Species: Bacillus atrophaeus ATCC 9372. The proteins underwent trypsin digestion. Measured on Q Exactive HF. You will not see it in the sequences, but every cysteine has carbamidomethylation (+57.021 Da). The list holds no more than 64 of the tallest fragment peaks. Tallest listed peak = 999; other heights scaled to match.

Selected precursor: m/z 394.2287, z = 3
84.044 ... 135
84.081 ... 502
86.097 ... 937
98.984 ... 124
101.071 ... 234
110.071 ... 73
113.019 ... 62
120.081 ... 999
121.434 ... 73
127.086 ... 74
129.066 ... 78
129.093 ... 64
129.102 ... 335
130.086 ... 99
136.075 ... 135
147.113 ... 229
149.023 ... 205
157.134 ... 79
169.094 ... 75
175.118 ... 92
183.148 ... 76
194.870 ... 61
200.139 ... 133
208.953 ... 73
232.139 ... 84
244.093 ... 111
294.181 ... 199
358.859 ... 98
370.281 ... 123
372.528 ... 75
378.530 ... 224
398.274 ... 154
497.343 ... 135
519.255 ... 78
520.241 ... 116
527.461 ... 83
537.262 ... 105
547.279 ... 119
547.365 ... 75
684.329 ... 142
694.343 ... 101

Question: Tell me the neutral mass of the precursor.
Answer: A neutral mass of 1179.664 Da follows from (m/z − 1.00728) × 3.

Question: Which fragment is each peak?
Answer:
147.113,y1
294.181,y2
537.262,y4
684.329,y5
398.274,b4
497.343,b5
129.102,y1-18
130.086,y1-17
519.255,y4-18
520.241,y4-17
370.281,a4
244.093,int. QD
84.044,Q-17 immonium
84.081,K-17 immonium
86.097,L/I immonium
101.071,Q immonium
120.081,F immonium

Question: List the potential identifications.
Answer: KIGVVFQDFK (prob. 99%)

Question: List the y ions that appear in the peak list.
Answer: y1, y2, y4 and y5.